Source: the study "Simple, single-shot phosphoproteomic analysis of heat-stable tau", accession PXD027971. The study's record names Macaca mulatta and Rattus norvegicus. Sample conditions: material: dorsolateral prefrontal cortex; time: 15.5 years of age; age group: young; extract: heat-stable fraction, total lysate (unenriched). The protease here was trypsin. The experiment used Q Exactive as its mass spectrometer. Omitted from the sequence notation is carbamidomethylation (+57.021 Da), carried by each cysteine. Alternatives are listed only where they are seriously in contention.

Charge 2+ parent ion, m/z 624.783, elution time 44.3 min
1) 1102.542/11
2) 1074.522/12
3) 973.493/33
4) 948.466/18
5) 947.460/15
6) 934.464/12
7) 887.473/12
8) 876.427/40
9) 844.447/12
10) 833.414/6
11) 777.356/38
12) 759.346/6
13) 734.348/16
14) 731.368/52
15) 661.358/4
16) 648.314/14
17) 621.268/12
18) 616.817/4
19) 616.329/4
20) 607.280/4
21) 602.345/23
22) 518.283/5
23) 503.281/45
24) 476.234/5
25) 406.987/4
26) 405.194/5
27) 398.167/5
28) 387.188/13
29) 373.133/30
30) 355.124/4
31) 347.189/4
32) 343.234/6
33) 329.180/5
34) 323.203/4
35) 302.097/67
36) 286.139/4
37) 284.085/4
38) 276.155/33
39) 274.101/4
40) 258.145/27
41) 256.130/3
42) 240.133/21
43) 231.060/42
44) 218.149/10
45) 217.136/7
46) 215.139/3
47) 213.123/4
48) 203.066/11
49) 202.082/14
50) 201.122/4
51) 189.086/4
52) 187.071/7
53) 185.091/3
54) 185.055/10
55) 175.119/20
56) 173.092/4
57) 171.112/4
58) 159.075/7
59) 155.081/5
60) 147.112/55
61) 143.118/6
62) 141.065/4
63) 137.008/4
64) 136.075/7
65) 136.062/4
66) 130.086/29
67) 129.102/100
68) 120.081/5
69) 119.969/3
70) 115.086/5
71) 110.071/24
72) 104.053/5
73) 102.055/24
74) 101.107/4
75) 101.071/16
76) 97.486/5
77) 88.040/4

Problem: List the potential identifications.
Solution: DDAAVETAEEAK (confidence 0.99)

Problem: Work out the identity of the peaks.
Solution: a1 = 88.04, Imm-K = 101.11, Imm-E = 102.06, y1-H2O = 129.10, y1-NH3 = 130.09, y1 = 147.11, y2-NH3 = 201.12, a2 = 203.07, y2 = 218.15, b2 = 231.06, a3 = 274.10, b3-H2O = 284.09, b3 = 302.10, y3-H2O = 329.18, y3 = 347.19, b4-H2O = 355.12, b4 = 373.13, y4 = 476.23, y6 = 648.31, y7-H2O = 759.35, y7 = 777.36, y8 = 876.43, y9 = 947.46, y9 iso1 = 948.47